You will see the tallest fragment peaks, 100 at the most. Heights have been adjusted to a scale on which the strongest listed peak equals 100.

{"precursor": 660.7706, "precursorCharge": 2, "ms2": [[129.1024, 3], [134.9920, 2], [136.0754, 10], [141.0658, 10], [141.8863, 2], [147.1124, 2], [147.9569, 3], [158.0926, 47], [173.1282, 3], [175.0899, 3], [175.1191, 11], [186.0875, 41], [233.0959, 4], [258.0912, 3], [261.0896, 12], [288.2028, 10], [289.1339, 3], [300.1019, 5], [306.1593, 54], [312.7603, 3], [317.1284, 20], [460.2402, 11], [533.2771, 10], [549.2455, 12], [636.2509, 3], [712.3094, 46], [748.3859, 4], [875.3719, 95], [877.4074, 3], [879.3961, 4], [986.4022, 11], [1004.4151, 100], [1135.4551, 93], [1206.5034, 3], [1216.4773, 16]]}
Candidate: NAMEYYQDMR (secure, 99%)
Mods: none; Calculated monoisotopic mass: 1319.5275 Da; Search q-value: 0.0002; Protein: Chromodomain-helicase-DNA-binding protein Mi-2 homolog isoform X1 (LOC113504594, A0A7E5WPT3); Position in protein: 653-662
Explained peaks: 136.0754 Y immonium, 158.0926 a2, 175.1191 y1, 186.0875 b2, 233.0959 internal ME-CO, 261.0896 internal ME, 289.1339 a3, 300.1019 b3-NH3, 306.1593 y2, 317.1284 b3, 549.2455 y4, 712.3094 y5, 875.3719 y6, 986.4022 y7-H2O, 1004.4151 y7, 1135.4551 y8, 1206.5034 y9

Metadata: The study's record names Spodoptera frugiperda and Trichoplusia ni. Sample details: strain: High Five; material: cells; extract: tryptic peptides, high pH reversed-phase prefractionated; method: MaxQuant Andromeda peak list, HCD FTMS. Protease: trypsin. Charge deconvolution was applied to those fragments whose charge was readable.